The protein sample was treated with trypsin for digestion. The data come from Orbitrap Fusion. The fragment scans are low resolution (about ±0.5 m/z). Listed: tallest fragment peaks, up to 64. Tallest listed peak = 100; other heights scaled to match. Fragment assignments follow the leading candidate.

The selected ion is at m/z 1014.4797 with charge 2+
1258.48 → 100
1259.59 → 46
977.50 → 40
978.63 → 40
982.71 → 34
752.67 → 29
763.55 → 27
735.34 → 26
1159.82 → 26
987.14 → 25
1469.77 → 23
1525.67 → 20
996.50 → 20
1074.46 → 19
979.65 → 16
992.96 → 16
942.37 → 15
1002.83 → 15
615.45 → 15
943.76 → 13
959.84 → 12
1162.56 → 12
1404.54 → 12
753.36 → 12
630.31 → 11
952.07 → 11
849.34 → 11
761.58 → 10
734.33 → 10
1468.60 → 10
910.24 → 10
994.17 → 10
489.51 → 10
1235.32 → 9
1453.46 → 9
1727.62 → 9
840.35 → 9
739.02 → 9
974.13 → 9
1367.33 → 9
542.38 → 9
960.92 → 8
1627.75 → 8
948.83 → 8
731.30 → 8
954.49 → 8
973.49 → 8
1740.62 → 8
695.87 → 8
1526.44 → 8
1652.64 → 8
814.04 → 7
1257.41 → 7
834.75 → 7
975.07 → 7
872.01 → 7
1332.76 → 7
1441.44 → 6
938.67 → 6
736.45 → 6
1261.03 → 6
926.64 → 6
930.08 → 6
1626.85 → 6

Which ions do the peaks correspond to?
y7	840.35
y9	1074.46
y11	1258.48
y13	1468.60
y14	1525.67
y14^2+	763.55
y15^2+	814.04
b10	954.49
b17	1740.62
b6-18	542.38
b8-17	753.36
b9-18	849.34
y11 isotope	1259.59

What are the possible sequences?
1. SNSLTGPLPSSFGM[+15.9949]M[+15.9949]SNLR: 0.99

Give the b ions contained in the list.
b10 and b17.

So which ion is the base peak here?
m/z 1258.48 is labelled y11, which refers to the last 11 residues (PSSFGMMSNLR), charge 1+.